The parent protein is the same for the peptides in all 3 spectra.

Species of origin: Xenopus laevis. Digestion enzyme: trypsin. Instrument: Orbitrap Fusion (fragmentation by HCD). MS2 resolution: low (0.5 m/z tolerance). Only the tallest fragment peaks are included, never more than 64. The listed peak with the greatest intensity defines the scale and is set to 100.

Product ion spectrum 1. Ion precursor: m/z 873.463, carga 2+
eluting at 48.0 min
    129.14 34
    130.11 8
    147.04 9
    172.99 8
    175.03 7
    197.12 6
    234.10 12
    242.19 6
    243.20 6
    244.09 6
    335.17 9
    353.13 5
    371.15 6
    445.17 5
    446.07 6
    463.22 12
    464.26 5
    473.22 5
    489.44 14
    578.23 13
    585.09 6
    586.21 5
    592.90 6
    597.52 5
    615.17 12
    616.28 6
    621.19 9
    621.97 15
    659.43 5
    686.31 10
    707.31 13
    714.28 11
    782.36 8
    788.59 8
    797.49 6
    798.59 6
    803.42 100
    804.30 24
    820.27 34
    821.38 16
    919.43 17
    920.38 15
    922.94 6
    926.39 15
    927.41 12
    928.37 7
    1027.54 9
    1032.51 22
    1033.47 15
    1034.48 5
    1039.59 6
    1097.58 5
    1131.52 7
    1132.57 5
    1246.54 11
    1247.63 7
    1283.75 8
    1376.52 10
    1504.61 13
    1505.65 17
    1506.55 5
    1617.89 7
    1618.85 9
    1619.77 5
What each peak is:
147.04 y1
234.10 y2
335.17 y3
463.22 y4
578.23 y5
707.31 y6
820.27 y7
919.43 y8
1032.51 y9
1131.52 y10
1246.54 y11
1504.61 y13
1617.89 y14
242.19 b2
371.15 b3
615.17 b5
714.28 b6
926.39 b8
1039.59 b9
1283.75 b11
129.14 y1-H2O
445.17 y4-H2O
446.07 y4-NH3
353.13 b3-H2O
686.31 a6
464.26 y4 isotope
616.28 b5 isotope
821.38 y7 isotope
1033.47 y9 isotope
1132.57 y10 isotope
1247.63 y11 isotope
Rank 1: KLEEDVLVLEDQTSK 99%

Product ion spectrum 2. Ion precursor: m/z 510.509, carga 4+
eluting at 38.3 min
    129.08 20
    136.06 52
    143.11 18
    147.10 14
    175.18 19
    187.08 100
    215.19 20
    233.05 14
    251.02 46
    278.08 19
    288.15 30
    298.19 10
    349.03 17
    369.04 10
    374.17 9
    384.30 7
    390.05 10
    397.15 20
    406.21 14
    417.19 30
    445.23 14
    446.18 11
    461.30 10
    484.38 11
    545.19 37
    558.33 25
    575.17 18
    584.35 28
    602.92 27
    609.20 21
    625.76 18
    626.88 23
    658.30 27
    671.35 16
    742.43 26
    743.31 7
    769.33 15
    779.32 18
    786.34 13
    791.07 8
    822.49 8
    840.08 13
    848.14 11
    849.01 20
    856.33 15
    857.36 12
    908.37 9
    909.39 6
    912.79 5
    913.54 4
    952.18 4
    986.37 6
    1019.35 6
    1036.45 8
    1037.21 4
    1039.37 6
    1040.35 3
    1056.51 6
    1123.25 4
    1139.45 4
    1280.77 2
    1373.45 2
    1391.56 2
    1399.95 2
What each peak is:
175.18 y1
288.15 y2
417.19 y3
545.19 y4
658.30 y5
786.34 y6
986.37 y8
791.07 y13++
912.79 y15++
609.20 y15+++
215.19 b2
769.33 y6-NH3
187.08 a2
461.30 b12+++ or y11+++
Rank 1: TLEDEARTHEAQIQEIR 99%

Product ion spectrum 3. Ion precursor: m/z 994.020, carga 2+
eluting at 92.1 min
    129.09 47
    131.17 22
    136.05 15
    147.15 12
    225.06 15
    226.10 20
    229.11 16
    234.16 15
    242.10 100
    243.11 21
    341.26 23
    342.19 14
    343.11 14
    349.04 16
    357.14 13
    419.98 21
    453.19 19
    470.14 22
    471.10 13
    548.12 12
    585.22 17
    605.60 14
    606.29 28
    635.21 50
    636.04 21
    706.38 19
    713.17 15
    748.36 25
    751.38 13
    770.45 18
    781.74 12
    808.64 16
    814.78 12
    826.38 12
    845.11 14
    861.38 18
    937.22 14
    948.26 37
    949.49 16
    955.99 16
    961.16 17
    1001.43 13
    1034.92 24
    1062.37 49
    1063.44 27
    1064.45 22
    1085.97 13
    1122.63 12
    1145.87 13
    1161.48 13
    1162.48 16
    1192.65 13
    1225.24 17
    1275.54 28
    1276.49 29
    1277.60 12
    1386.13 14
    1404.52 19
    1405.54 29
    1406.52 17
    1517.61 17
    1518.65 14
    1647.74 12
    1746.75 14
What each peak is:
147.15 y1
234.16 y2
349.04 y3
419.98 y4
548.12 y5
635.21 y6
748.36 y7
861.38 y8
948.26 y9
1062.37 y10
1161.48 y11
1275.54 y12
1404.52 y13
1517.61 y14
242.10 b2
341.26 b3
470.14 b4
826.38 b7
129.09 y1-H2O
225.06 b2-NH3
453.19 b4-NH3
636.04 y6 isotope
1063.44 y10 isotope
1518.65 y14 isotope
Rank 1: LQVELENVNSLLSQADSK 99%

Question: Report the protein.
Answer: Myosin-9 (myh9.S, A0A1L8GGP5).